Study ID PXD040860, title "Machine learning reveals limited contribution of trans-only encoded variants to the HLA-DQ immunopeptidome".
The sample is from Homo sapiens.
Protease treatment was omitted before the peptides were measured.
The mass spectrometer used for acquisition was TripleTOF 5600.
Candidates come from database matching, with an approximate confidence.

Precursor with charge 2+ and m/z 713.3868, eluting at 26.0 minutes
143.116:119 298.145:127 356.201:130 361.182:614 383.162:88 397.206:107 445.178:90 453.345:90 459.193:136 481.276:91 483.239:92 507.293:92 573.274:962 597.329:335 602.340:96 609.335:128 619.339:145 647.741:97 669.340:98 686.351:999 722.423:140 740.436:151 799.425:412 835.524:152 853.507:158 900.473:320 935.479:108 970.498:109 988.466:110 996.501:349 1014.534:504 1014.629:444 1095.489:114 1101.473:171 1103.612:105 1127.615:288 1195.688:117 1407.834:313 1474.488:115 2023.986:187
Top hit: GIQLNTILPDARD
Estimated confidence: 0.99
Mods: none
Formula: C61H104N18O21
Precursor mass error: -2.3 ppm
Explained intensity: 66%
Cleavages seen: 7 of 12
Protein match: Lysosome-associated membrane glycoprotein 1 (LAMP1, P11279)
Protein's organism: Homo sapiens
Precursor neutral mass: 1424.759 Da
Peaks accounted for:
y3: 361.182
y5: 573.274
y6: 686.351
y7: 799.425
y8: 900.473
y9: 1014.534
y10: 1127.615
b7: 740.436
b8: 853.507
y4-17: 459.193
y6-17: 669.340
y9-18: 996.501
y11-18(2+): 619.339
b6-18: 609.335
b7-18: 722.423
b8-18: 835.524
a2: 143.116
int(QLN): 356.201
int(LPDA): 397.206